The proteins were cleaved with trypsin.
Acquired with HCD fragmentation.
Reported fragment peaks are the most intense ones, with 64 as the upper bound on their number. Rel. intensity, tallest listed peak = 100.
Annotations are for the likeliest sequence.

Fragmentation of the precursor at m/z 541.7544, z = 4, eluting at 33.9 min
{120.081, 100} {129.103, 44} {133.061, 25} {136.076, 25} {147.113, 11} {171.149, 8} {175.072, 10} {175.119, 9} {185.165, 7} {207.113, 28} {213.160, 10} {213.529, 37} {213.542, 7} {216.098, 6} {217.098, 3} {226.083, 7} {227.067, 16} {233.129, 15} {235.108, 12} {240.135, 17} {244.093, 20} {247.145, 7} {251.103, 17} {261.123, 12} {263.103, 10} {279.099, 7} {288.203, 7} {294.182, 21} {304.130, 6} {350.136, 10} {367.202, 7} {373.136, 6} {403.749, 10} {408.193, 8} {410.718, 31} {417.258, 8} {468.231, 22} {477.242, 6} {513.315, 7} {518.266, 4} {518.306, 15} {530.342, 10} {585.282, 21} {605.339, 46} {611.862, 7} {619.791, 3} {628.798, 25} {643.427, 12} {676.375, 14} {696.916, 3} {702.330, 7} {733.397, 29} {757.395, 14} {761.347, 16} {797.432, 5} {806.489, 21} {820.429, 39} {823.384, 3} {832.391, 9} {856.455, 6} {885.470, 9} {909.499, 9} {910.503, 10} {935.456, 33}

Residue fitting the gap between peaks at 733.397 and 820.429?
Peak-to-peak difference 87.032; matches serine (S), residue mass 87.032.

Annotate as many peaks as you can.
y1 +K 147.113, y3 +NR 417.258, y4 +T 518.306, y5 +S 605.339, y6 +A 676.375, y7 +G 733.397, y7^2+ 367.202, y8 +S 820.429, y8^2+ 410.718, y9 +D 935.456, y9^2+ 468.231, y11^2+ +SF 585.282, y12^2+ +S 628.798, y13^2+ +F 702.330, y15^2+ +PY 832.391, b2 +DQ 244.093, b3 +E 373.136, b6 +KPY 761.347, y1-H2O 129.103, y12-H2O^2+ 619.791, y15-H2O^2+ 823.384, b2-H2O 226.083, b2-NH3 227.067, a2 216.098, int(SS) 175.072, int(FS-CO) 207.113, int(FS-H2O) 217.098, int(PY-CO) 233.129, int(FS) 235.108, int(PY) 261.123, int(FD) 263.103, int(SFD) 350.136, int(PYF) 408.193, int(EKPY) 518.266, imm. F 120.081, imm. Y 136.076

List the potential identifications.
DQEKPYFSSFDSGASTNRK
How sure: 99%
Other possibilities: nothing close

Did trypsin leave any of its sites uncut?
No cut occurred after R18, so the count is 1.

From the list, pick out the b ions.
b2, b3 and b6.

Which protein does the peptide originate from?
Nucleoporin NUP42 (NUP42, O15504, Homo sapiens), residues 74 to 92.